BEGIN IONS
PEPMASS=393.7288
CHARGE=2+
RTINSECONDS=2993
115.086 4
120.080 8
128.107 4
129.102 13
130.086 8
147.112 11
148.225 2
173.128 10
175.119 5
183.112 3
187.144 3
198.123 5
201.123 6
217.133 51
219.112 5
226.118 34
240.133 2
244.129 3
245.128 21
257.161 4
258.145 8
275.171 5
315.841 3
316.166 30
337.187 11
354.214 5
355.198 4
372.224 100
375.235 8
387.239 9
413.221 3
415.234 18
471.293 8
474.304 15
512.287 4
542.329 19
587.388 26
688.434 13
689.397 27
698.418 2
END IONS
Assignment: PFAVPQK
Est. probability: 99%
Molecular formula: C38H59N9O9 | Error: -0.7 ppm | Share of listed intensity explained: 76% | Bond coverage: 6 of 6 | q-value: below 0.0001 | Specificity: one end was not made by the enzyme | Order not shown by the fragments: none
Fragment ions:
F immonium 120.080
y1-H2O 129.102
y1-NH3 130.086
y1 147.112
int(PQ-CO) 198.123
a2 217.133
int(FA) 219.112
int(PQ) 226.118
b2 245.128
y2-H2O 257.161
y2-NH3 258.145
y2 275.171
b3 316.166
y3-H2O 354.214
y3-NH3 355.198
y3 372.224
a4 387.239
b4 415.234
y4 471.293
b5 512.287
y5 542.329
y6 689.397

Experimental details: Species listed for the study: Yarrowia lipolytica and Rhodotorula toruloides. Conditions of this sample: strain: IFO0880; material: cells; method: label-free data-dependent acquisition, Orbitrap Fusion Lumos. The peptides result from digestion with trypsin. Fragmentation mode: HCD.